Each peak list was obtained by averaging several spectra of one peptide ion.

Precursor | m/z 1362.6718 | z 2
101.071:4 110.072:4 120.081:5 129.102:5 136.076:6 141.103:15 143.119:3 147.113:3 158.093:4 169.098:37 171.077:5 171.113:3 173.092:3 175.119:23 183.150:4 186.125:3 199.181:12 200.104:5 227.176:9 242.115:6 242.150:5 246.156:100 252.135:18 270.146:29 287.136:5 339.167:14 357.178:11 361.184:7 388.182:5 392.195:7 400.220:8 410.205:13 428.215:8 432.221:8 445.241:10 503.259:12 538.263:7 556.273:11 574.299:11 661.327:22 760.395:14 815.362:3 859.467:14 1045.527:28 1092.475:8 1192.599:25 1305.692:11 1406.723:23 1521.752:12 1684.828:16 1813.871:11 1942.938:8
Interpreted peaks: y1 (175.119), y2 (246.156), y3 (361.184), y4 (432.221), y5 (503.259), y6 (574.299), y7 (661.327), y8 (760.395), y9 (859.467), y11 (1045.527), y12 (1192.599), y13 (1305.692), y14 (1406.723), y15 (1521.752), y16 (1684.828), y17 (1813.871), b2 (227.176), y1-NH3 (158.093), a2 (199.181), internal PA-CO (141.103), internal PA (169.098), internal AT (173.092), internal AQ (200.104), internal PAT-H2O (252.135), internal PAT (270.146), internal SAQ (287.136), internal PATS (357.178), internal TSAQ (388.182), internal PATSA (428.215), internal PATSAQ (556.273), immonium Q (101.071), immonium F (120.081), immonium Y (136.076)
Leading candidate: LLPATSAQEEYDTLFGEVVSAAADAR
Estimated probability: 0.99
Modified residues: none | Chemical formula: C119H186N30O43 | Monoisotopic mass: 2723.3290 Da | Intensity explained: 81% | Cleavages seen: 17 of 25 | From protein: Uncharacterized protein YddH (yddH, P76121)

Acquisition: Organism of origin: Escherichia coli. Precursors were fragmented using HCD.